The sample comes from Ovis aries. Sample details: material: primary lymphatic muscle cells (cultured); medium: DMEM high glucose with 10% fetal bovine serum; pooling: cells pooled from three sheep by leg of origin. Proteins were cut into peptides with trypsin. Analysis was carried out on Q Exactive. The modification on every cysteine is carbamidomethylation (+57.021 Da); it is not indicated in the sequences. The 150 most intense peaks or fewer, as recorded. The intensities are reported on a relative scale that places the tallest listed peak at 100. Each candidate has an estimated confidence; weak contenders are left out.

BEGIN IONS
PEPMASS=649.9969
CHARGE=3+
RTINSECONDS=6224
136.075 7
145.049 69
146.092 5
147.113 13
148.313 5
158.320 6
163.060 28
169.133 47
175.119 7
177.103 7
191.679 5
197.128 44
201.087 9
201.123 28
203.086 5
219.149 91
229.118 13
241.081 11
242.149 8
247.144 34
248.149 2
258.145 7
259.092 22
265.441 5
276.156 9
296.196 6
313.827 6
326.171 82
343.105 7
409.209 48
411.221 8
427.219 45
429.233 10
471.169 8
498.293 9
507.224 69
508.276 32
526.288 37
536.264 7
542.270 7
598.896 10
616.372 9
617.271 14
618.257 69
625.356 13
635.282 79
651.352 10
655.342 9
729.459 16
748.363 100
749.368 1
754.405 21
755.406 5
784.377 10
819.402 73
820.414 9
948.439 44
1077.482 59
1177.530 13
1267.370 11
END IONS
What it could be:
- VFPVETVVEEAIQCAEK - secure, 99%
Molecular formula: C86H138N20O29S | Calculated mass: 1946.9659 Da | Intensity explained: 74% | Cleavages seen: 9 of 16 | Precursor neutral mass: 1946.969 Da | Order not shown by the fragments: V1-F2, P3-V8, C14-A15
What each peak is:
ion	m/z
y1	147.113
PV-CO internal	169.133
PV internal	197.128
EA internal	201.087
TV internal	201.123
a2	219.149
VE internal	229.118
EE-H2O internal	241.081
IQ internal	242.149
b2	247.144
b2 isotope	248.149
y2-H2O	258.145
EE internal	259.092
y2	276.156
PVE internal	326.171
PVET internal	427.219
VETV internal	429.233
y4	507.224
PVETV internal	526.288
y5-H2O	617.271
y5-NH3	618.257
PVETVV internal	625.356
y5	635.282
b6-H2O	655.342
y6	748.363
y6 isotope	749.368
b7-H2O	754.405
b7-H2O isotope	755.406
y7	819.402
y8	948.439
y9	1077.482